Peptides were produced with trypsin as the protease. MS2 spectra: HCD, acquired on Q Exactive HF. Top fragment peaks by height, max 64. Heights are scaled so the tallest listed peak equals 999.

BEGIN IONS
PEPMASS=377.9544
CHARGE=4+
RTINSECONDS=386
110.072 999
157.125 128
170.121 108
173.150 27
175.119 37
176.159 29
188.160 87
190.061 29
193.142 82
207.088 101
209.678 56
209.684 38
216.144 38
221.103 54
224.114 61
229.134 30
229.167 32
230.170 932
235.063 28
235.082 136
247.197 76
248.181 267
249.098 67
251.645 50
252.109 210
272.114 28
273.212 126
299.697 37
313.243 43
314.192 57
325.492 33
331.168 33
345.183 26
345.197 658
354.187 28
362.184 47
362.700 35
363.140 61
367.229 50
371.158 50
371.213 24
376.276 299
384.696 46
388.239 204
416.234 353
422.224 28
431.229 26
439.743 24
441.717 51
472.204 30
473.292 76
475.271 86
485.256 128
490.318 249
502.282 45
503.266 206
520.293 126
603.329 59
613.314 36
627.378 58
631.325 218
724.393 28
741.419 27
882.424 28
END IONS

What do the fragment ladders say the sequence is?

The precursor's neutral mass is 1507.788 Da, given m/z 377.9544 and charge 4+.

y series, read from the C-terminus, starting from water plus a proton (19.018):
y1 376.276: +357.258 = K(+229.16)
y2 490.318: +114.042 = N
y3 627.378: +137.060 = H
y4 741.419: +114.041 = N
From the end of the y ladder to the whole peptide (MH+): 767.38 = an open gap

Reading from the N-terminal end, the b series starts at a proton (1.007):
b1 345.197: +344.190 = D with the terminal +229.16
b2 416.234: +71.037 = A
b3 503.266: +87.032 = S
b4 631.325: +128.059 = Q
b6 882.424: +251.099 = possibly H + N (order not shown)
Between the last b ion and the whole peptide (MH+ - H2O): 608.36 = an open gap

The complement of y 741.419 lies 137.06 from b 631.325: H

Answer: the peptide is (tmt)-DASQHNHNK(tmt), with calculated mass 1507.790 Da.

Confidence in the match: 99%
Assignments: immonium H = 110.072, int HN-CO = 224.114, whole tag = 230.170, int HN = 252.109, y3²⁺ = 314.192, b1 = 345.197, y4-NH3²⁺ = 362.700, y4²⁺ = 371.213, y1 = 376.276, b5²⁺ = 384.696, a2 = 388.239, b2 = 416.234, y5-NH3²⁺ = 431.229, y5²⁺ = 439.743, b6²⁺ = 441.717, y2-NH3 = 473.292, a3 = 475.271, b3-H2O = 485.256, y2 = 490.318, b3 = 503.266, a4 = 603.329, b4-H2O = 613.314, y3 = 627.378, b4 = 631.325, y4-NH3 = 724.393, y4 = 741.419, b6 = 882.424